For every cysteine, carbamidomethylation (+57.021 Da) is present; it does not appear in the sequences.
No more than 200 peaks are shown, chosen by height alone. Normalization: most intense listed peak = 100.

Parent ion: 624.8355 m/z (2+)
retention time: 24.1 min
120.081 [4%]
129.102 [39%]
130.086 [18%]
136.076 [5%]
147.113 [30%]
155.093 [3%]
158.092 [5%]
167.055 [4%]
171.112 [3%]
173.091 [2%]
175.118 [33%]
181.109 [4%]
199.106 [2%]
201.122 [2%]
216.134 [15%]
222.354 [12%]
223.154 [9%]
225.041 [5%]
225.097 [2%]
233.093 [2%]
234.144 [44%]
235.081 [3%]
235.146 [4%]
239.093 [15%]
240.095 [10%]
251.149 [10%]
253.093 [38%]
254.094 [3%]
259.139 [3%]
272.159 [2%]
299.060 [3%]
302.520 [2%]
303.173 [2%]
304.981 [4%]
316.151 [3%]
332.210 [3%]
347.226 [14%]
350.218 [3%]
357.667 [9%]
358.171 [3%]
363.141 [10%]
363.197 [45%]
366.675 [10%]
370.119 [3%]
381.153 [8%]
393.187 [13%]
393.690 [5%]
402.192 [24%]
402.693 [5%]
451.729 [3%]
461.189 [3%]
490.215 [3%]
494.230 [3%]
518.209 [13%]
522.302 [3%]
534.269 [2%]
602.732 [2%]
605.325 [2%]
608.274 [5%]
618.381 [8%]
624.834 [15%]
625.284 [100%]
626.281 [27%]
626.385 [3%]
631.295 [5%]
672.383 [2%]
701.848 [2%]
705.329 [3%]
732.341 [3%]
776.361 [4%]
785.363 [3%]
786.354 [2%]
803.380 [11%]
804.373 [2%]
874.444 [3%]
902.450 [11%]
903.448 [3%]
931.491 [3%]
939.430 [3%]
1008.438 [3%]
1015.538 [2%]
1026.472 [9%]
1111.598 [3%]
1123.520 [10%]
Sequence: HDQHITAVLSK
Chance of being right: 99%
Mods: none | Chemical formula: C54H89N17O17 | Theoretical neutral mass: 1247.6622 Da | Mass error: -4.6 ppm | Explained intensity: 53% | Backbone bonds with an ion: 10 of 10 | Protein: RNA polymerase II-associated protein 1 (Rpap1, Q80TE0) | Residues: 98-108 | Observed mass: 1247.656 Da | Residues the ladder does not order: none
Interpreted peaks: 129.102: y1-18, 130.086: y1-17, 147.113: y1, 171.112: int. AV, 173.091: int. TA, 201.122: int. LS, 216.134: y2-18, 223.154: int. HI-28, 225.097: a2, 234.144: y2, 235.081: b2-18, 235.146: y2 iso1, 251.149: int. HI, 253.093: b2, 254.094: b2 iso1, 272.159: int. TAV, 316.151: b5^2, 347.226: y3, 357.667: b6-18^2, 358.171: b6-18^2 iso1, 363.141: b3-18, 366.675: b6^2, 381.153: b3, 393.187: b7-18^2, 393.690: b7-18^2 iso1, 402.192: b7^2, 402.693: b7^2 iso1, 451.729: b8^2, 490.215: a4, 518.209: b4, 618.381: y6, 624.834: precursor^2, 631.295: b5, 732.341: b6, 785.363: b7-18, 786.354: b7-17, 803.380: b7, 902.450: b8, 903.448: b8 iso1, 1015.538: b9, 1111.598: y10

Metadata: organism=Mus musculus. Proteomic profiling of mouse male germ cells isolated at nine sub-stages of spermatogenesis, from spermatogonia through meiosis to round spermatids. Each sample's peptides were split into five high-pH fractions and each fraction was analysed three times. Proteins were subjected to digestion with trypsin. MS instrument: Q Exactive HF | fragmentation: HCD.